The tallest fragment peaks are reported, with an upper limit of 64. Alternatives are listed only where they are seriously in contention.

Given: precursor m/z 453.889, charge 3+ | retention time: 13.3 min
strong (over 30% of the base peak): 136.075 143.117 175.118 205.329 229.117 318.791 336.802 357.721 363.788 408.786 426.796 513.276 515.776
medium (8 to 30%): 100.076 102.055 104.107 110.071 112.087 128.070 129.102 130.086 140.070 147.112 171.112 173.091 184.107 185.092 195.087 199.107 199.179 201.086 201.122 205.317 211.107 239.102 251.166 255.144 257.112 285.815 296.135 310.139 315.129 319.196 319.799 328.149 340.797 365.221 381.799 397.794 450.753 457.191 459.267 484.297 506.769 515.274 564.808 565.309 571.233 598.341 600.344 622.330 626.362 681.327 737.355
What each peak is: 102.06: imm(E), 110.07: imm(H), 128.07: a(1), 129.10: y(1)-H2O, 130.09: y(1)-NH3, 136.08: imm(Y), 147.11: y(1), 201.12: y(2)-NH3, 229.12: a(2), 239.10: b(2)-H2O, 257.11: b(2), 296.14: GHT internal, 310.14: b(3)-H2O, 315.13: AEN internal, 319.20: y(3), 328.15: b(3), 457.19: b(4), 513.28: y(5), 571.23: b(5), 626.36: y(6)
What it could be:
#1 (+26)-ETAENYLGHTAK [0.85]
Monoisotopic mass: 1358.6466 Da; Bonds covered: 8 of 11; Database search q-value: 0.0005; Stretches of unproven order: E1-T2, G8-H9, T10-A11

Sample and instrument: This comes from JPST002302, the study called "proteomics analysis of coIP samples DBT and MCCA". The biological material was derived from Mus musculus. The peptides come from proteins digested with trypsin. How were the spectra acquired? On Q Exactive, using HCD.